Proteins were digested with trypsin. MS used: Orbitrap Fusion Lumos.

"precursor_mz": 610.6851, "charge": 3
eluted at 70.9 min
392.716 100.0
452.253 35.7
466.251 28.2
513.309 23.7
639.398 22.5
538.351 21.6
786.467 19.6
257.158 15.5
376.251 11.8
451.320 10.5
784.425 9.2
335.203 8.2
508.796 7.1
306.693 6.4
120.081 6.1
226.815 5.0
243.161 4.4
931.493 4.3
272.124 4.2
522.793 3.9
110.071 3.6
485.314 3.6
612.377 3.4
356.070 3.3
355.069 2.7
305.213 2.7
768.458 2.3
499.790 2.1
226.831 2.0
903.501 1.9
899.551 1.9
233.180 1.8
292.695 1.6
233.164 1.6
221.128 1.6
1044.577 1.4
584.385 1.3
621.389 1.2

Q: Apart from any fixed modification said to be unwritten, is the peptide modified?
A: Yes, it has a TMTpro tag on the N-terminus and a TMTpro tag on K11.

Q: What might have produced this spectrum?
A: [TMTpro]-AHVGDFIFTSK[TMTpro]
Confidence in the match: almost certain, 99%

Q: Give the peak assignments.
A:
* 110.071 = immonium H
* 120.081 = immonium F
* 257.158 = b2++
* 272.124 = internal VGD
* 305.213 = tag ion
* 306.693 = b3++
* 335.203 = b4++
* 376.251 = b1+
* 392.716 = b5++
* 451.320 = y1+
* 466.251 = b6++
* 485.314 = a2+
* 513.309 = b2+
* 522.793 = b7++
* 538.351 = y2+
* 584.385 = a3+
* 612.377 = b3+
* 621.389 = y3-H2O+
* 639.398 = y3+
* 768.458 = y4-H2O+
* 784.425 = b5+
* 786.467 = y4+
* 899.551 = y5+
* 903.501 = a6+
* 931.493 = b6+
* 1044.577 = b7+

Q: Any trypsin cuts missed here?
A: None present.

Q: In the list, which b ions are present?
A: b1, b2, b3, b4, b5, b6 and b7.

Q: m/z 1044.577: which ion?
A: You are looking at b7+ at m/z 1044.577, which corresponds to the first 7 residues (AHVGDFI), charge 1+.

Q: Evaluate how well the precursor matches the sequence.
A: Error in ppm: +0.1 (calculated m/z 610.6850).